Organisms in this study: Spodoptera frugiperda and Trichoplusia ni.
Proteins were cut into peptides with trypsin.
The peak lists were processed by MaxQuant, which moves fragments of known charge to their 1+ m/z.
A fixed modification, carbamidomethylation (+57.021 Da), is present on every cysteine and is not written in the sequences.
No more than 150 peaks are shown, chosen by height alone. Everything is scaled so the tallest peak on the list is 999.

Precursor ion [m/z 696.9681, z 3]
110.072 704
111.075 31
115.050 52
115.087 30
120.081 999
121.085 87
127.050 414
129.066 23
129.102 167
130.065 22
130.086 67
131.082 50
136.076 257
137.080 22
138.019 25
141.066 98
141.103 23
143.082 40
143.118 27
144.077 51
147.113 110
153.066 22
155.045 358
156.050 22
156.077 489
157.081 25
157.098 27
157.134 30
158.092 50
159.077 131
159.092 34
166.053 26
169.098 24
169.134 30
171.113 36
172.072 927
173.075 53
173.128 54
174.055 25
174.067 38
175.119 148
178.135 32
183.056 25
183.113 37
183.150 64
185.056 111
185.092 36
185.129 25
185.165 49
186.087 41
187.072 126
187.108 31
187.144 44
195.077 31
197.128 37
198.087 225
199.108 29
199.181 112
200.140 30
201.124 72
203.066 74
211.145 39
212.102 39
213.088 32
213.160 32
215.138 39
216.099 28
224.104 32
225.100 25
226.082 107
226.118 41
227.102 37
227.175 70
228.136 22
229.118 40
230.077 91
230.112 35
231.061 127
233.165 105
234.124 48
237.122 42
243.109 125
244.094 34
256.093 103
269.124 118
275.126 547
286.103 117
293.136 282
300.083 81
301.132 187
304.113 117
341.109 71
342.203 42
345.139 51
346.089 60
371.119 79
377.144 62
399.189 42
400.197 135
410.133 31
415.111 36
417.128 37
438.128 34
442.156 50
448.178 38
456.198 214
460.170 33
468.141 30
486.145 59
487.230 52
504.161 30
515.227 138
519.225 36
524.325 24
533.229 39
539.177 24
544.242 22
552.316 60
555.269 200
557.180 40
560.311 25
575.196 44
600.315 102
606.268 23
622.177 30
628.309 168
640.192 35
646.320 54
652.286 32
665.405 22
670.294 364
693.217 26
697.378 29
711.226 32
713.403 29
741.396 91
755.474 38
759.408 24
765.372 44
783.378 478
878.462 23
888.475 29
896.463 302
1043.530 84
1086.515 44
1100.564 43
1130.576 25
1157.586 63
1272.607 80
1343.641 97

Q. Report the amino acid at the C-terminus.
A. Histidine (H).

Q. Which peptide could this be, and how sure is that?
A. {"GNADDDSAADNFLLDVYHH": "99%"}

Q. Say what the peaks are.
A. 110.072: immonium H, 111.075: immonium H iso1, 115.087: int AA-CO, 120.081: immonium F, 121.085: immonium F iso1, 131.082: int SA-CO, 136.076: immonium Y, 137.080: immonium Y iso1, 141.066: int SA-H2O, 143.082: int AA, 144.077: a2, 155.045: b2-NH3, 156.050: b2-NH3 iso1, 156.077: y1, 157.081: y1 iso1, 158.092: int NA-CO, 159.077: int SA, 172.072: b2, 173.075: b2 iso1, 185.056: int DS-H2O, 186.087: int NA, 187.072: int AD, 199.181: int LL-CO, 201.124: int LD-CO, 203.066: int DS, 212.102: int SAA-H2O, 225.100: b3-H2O, 226.082: b3-NH3, 227.175: int LL, 229.118: int LD, 230.077: int DN, 230.112: int SAA, 231.061: int DD, 243.109: b3, 275.126: y2-H2O, 293.136: y2, 301.132: int YH, 341.109: b4-NH3, 342.203: int LLD, 345.139: int DSAA, 346.089: int DDD, 377.144: int DNF, 400.197: int VYH, 417.128: int ADDD, 456.198: y3, 515.227: int DVYH, 555.269: y4, 652.286: y5-H2O, 670.294: y5, 765.372: y6-H2O, 783.378: y6, 896.463: y7, 1043.530: y8, 1157.586: y9, 1272.607: y10, 1343.641: y11

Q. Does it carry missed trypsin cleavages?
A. No, none.